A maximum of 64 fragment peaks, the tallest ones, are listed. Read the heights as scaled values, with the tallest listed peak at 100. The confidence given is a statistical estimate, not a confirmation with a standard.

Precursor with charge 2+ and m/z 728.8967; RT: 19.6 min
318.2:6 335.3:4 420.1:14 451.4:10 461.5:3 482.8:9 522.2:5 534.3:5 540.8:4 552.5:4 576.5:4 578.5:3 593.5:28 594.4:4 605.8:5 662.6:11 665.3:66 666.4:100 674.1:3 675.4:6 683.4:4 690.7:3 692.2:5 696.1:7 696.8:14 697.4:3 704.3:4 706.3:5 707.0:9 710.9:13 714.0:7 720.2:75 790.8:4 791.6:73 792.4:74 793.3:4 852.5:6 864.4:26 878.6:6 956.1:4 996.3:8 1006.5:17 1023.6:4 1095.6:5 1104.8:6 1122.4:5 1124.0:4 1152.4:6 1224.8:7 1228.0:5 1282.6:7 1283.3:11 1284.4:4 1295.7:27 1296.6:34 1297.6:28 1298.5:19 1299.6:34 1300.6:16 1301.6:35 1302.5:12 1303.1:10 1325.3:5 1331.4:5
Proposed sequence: (+304.21)-DNASGDAAK(+304.21)
Estimated probability: 99%
Error: -1.8 ppm; Intensity explained: 21%; Cleavages seen: 7 of 8; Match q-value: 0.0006; Protein match: Egl nine homolog 1 (EGLN1, Q9GZT9); Position in protein: 101-109; Species: Homo sapiens; Order taken from the database: G5-D6
Assignments: 420.1 -> b1; 451.4 -> y1; 522.2 -> y2; 534.3 -> b2; 576.5 -> y3-NH3; 593.5 -> y3; 594.4 -> y3 13C; 675.4 -> b4-NH3; 692.2 -> b4; 720.2 -> precursor-H2O²⁺; 852.5 -> y6; 864.4 -> b6; 1006.5 -> b8

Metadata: The biological source of the sample is Homo sapiens. The sample: material: cultured cells; health: pancreatic ductal adenocarcinoma (KRAS mutant); extract: total peptides (global proteome); multiplexed conditions: SCH772984 1 uM vs vehicle (DMSO), 1 h and 24 h; fraction: 8. Digested with trypsin. Instrument = Orbitrap Fusion Lumos; fragmentation = CID. MS2 resolution: low (0.5 m/z tolerance).